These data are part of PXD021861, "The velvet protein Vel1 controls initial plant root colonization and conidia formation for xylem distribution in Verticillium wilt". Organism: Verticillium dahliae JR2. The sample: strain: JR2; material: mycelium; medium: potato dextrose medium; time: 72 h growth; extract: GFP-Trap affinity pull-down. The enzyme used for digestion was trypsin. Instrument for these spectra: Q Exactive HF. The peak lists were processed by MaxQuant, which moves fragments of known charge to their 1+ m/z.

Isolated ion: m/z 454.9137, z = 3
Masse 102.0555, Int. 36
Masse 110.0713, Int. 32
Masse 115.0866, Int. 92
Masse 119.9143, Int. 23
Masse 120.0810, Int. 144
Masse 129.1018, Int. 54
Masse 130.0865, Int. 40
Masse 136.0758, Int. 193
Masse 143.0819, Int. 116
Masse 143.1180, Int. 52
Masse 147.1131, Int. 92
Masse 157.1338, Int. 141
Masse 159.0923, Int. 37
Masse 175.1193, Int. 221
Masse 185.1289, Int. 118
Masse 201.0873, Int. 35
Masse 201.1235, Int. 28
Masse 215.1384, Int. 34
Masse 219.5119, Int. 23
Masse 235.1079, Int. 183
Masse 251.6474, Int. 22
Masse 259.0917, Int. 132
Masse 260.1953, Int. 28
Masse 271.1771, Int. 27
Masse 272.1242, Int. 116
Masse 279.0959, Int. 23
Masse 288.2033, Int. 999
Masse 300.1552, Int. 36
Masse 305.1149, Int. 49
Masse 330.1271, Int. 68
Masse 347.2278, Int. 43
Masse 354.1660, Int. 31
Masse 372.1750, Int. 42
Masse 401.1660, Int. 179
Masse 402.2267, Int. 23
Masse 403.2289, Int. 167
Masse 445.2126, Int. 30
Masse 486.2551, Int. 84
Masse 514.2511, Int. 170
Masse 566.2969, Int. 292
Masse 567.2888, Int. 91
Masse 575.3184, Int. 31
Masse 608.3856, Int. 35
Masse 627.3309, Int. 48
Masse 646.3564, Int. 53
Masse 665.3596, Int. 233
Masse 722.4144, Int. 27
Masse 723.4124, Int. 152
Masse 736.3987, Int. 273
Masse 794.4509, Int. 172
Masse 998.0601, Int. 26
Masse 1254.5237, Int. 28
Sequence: AAEEIIAVYDIR
ID confidence: 99%
Other contenders: none
Elemental formula: C61H99N15O20
Monoisotopic mass: 1361.7191 Da
Error: +0.1 ppm
Cleavages seen: 11 of 11
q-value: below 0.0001
Protein match: Thiamine thiazole synthase (thi4, U6EAH4)
Species: Verticillium dahliae
Fragment assignments:
E immonium: 102.0555
a2: 115.0866
Y immonium: 136.0758
b2: 143.0819
internal-IA-CO: 157.1338
y1: 175.1193
internal-IA: 185.1289
internal-AE: 201.0873
internal-EE: 259.0917
y2-NH3: 271.1771
b3: 272.1242
internal-YD: 279.0959
y2: 288.2033
internal-AEE: 330.1271
internal-EEI-H2O: 354.1660
internal-EEI: 372.1750
b4: 401.1660
y3: 403.2289
a5: 486.2551
b5: 514.2511
y4: 566.2969
b6: 627.3309
y11++: 646.3564
y5: 665.3596
y6: 736.3987